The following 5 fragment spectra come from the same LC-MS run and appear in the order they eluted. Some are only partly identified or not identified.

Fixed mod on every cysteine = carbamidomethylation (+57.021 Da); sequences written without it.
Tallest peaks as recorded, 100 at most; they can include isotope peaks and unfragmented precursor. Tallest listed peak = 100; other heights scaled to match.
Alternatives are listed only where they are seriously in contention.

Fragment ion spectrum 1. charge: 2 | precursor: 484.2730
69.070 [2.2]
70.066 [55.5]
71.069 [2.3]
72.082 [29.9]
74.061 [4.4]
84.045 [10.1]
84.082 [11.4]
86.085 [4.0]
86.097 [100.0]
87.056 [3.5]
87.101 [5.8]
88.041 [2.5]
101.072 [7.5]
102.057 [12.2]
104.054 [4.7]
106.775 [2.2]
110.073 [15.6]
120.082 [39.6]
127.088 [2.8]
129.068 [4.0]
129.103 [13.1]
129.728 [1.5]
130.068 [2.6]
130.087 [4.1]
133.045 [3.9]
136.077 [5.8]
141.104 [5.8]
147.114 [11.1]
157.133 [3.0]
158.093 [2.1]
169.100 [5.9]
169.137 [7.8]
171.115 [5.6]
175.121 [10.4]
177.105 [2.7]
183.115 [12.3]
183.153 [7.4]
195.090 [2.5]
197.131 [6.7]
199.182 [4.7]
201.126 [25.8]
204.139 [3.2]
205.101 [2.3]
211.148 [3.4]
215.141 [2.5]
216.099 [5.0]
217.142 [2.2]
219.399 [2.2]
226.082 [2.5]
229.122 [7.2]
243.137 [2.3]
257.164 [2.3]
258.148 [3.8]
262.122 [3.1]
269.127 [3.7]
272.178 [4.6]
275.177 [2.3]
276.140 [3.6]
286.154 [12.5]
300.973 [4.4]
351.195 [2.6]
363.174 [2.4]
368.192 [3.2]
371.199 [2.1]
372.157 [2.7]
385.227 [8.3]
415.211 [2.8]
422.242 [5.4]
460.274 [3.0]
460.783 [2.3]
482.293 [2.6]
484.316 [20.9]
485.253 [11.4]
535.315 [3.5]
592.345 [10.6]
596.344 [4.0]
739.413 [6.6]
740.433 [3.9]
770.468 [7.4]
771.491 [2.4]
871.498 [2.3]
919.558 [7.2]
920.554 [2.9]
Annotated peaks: Imm-V (72.082); Imm-E-H2O (84.045); Imm-K-NH3 (84.082); Imm-L/I (86.097); Imm-L/I+i (87.101); Imm-Q (101.072); a1 (102.057); Imm-F (120.082); y1-H2O (129.103); y1-NH3 (130.087); y1 (147.114); int. GL (171.115); a2 (201.126); b2 (229.122); y2-H2O (257.164); y2-NH3 (258.148); y2 (275.177); y3 (422.242); y4 (535.315); y5 (592.345); y6 (739.413)
Suggested sequence: EVFGLFQK (good)

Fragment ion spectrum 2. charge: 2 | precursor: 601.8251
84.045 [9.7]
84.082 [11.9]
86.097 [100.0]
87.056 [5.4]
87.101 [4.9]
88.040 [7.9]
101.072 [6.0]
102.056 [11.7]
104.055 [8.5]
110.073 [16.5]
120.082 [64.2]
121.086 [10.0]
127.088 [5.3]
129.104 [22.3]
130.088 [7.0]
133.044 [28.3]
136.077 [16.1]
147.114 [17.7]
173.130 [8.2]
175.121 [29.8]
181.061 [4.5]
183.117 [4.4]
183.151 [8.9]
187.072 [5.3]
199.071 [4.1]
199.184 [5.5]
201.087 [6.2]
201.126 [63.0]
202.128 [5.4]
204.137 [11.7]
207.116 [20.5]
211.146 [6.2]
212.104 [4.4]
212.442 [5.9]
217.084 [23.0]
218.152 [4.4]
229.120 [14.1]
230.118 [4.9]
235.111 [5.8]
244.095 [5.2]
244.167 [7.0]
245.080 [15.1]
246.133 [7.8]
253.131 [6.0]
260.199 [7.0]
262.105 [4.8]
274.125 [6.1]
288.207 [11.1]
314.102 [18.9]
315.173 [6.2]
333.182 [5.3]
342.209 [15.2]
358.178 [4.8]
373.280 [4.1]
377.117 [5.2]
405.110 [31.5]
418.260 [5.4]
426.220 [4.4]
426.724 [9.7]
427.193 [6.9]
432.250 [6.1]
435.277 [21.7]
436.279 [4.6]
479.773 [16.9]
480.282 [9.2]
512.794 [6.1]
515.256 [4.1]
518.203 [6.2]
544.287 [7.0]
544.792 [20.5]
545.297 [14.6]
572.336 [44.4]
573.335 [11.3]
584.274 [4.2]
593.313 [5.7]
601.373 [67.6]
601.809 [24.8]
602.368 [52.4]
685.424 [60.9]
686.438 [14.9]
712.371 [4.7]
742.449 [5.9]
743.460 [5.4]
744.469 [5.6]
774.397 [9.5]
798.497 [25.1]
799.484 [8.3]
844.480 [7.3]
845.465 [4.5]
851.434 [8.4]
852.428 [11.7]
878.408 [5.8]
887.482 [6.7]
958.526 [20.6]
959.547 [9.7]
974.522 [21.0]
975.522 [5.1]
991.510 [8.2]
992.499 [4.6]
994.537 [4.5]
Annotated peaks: Imm-E-H2O (84.045); Imm-K-NH3 (84.082); Imm-L/I (86.097); Imm-N (87.056); Imm-L/I+i (87.101); a1 (88.040); Imm-E (102.056); y1-H2O (129.104); y1-NH3 (130.088); y1 (147.114); a2 (201.126); a2+i (202.128); y2 (204.137); b2 (229.120); y3-H2O (315.173); y3 (333.182); y4 (432.250); precursor-NH3^2 (593.313); y7 (774.397); y8 (887.482); y9 (974.522); y9+i (975.522)
Suggested sequence: DISLDNLVEGK (good)

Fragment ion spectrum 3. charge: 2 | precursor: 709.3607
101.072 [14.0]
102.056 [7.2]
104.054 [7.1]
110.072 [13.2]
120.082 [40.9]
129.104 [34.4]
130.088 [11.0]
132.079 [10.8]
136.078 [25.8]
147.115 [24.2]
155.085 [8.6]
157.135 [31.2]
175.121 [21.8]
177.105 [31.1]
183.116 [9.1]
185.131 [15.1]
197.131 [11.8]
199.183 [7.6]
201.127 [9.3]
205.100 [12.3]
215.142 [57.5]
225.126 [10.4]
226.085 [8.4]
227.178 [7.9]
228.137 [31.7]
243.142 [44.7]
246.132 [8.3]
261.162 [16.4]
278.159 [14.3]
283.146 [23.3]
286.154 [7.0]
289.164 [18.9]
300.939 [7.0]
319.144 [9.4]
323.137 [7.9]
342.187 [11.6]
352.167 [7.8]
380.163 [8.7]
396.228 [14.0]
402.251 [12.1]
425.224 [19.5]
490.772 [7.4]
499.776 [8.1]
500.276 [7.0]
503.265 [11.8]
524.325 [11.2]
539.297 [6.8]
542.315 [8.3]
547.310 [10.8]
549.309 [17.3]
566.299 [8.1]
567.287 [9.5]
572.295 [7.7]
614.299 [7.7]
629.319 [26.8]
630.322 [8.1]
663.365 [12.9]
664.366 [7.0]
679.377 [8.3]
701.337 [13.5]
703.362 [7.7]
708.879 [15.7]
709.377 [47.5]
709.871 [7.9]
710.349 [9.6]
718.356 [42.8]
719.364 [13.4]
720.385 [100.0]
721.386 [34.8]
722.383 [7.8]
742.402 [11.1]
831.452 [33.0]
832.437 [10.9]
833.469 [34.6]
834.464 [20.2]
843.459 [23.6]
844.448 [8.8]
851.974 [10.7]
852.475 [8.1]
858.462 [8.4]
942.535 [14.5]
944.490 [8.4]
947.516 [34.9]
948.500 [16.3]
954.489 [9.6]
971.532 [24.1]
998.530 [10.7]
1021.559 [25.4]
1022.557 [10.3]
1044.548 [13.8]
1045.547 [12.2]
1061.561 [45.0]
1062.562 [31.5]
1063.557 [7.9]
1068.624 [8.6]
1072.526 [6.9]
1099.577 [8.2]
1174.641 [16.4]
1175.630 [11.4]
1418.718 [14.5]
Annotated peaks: Imm-Q (101.072); Imm-M (104.054); Imm-F (120.082); y1-H2O (129.104); y1-NH3 (130.088); y1 (147.115); a2 (177.105); b2 (205.100); y2 (278.159); b3 (319.144); y3 (425.224); y4 (572.295); y5 (629.319); y5+i (630.322); y6 (742.402); y7 (843.459); y8-NH3 (954.489); y8 (971.532); y9 (1099.577)
Suggested sequence: GFNQQTLGFFMK (firm)

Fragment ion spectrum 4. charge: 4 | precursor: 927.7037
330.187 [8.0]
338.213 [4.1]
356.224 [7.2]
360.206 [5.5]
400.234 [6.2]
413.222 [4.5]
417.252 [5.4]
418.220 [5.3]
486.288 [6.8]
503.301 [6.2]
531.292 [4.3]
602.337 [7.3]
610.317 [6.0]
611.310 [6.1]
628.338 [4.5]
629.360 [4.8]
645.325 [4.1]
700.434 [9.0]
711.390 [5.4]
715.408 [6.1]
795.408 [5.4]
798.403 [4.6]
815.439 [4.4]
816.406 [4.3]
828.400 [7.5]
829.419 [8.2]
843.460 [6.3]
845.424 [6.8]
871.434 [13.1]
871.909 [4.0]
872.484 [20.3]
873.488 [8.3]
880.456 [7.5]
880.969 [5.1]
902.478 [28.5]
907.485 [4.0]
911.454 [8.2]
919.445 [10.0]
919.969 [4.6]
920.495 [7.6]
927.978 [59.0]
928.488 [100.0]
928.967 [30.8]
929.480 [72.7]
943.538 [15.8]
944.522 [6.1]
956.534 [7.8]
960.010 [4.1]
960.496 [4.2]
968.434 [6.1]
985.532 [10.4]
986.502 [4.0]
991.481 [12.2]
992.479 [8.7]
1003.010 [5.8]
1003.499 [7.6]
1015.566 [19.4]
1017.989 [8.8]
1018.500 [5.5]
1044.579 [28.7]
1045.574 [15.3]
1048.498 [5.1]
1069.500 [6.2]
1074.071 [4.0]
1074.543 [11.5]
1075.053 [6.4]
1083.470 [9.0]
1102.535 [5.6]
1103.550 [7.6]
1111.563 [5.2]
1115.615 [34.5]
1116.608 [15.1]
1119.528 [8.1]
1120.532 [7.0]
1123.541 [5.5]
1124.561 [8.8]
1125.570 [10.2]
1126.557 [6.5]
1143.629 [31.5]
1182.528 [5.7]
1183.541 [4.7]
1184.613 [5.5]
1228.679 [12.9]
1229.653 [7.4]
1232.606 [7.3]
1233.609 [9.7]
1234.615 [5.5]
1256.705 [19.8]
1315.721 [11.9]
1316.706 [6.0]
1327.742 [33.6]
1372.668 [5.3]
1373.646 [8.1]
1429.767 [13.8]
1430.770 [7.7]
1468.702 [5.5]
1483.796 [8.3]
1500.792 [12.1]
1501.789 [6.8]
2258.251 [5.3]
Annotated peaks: y3 (417.252); y4 (531.292); y7-NH3 (798.403); y7 (815.439); y14^2 (828.400); y15^2 (871.909); b10 (960.496); b20-NH3^2 (1017.989); b12 (1233.609); b12+i (1234.615)
Suggested sequence: SNSFPTGVIGCIPAHDPDVSDSLNYTFVQGNELR selected as M+1 (tentative) / SNSFPTGVIGCIPAHDPDVSDSLN(+0.98)YTFVQGNELR (speculative)
The extra dalton could be deamidation or an isotope peak.

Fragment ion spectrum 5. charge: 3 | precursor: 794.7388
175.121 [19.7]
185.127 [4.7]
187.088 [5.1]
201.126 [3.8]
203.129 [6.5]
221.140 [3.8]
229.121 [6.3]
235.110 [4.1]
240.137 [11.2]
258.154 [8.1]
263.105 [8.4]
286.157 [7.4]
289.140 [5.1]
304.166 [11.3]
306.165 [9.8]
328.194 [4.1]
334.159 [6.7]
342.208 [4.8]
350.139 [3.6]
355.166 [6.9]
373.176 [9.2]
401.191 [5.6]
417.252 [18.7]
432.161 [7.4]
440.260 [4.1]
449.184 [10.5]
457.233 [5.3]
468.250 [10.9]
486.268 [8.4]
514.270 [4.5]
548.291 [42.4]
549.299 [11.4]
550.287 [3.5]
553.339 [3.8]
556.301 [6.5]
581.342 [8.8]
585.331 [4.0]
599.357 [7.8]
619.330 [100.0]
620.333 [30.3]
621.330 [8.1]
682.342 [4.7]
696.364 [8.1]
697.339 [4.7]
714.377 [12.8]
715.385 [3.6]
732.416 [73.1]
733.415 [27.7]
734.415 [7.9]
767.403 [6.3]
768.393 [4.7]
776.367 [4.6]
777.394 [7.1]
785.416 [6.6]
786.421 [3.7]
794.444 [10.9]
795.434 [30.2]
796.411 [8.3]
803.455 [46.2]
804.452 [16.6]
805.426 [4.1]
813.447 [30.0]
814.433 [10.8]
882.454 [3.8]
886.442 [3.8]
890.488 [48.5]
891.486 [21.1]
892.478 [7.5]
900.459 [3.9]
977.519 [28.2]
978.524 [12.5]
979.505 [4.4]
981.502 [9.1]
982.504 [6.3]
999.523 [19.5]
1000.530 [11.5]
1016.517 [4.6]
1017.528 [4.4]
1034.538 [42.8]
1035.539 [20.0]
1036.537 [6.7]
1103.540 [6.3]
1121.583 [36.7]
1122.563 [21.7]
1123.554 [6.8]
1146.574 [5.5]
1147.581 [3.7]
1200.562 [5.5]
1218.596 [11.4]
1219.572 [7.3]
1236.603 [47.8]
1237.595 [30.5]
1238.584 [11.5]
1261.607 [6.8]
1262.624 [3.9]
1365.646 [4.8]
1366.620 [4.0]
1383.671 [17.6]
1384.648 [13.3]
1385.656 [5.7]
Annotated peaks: y1 (175.121); a2 (201.126); b2 (229.121); b3 (342.208); int. EGSV (373.176); b4 (457.233); b5 (585.331); b6-NH3 (696.364); b7-H2O (796.411); b7 (814.433); y7 (890.488); y7+i (891.486); y8 (977.519); y8+i (978.524); y9-H2O (1016.517); y9-H2O+i (1017.528); y9 (1034.538); y9+i (1035.539); y9+2i (1036.537); y10-NH3 (1146.574); y10-NH3+i (1147.581); y11-NH3 (1261.607); b12-H2O (1384.648); b12-H2O+i (1385.656)
Suggested sequence: DLIDKQTWTDEGSVSERMLR selected as M+3 (fair)

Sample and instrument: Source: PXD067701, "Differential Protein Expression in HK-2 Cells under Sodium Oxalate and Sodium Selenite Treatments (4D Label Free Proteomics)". Organism(s): Homo sapiens. Experimental condition: strain: HK-2; material: cells. Cleavage enzyme: trypsin. Spectra were acquired by HCD fragmentation; the instrument was Q Exactive.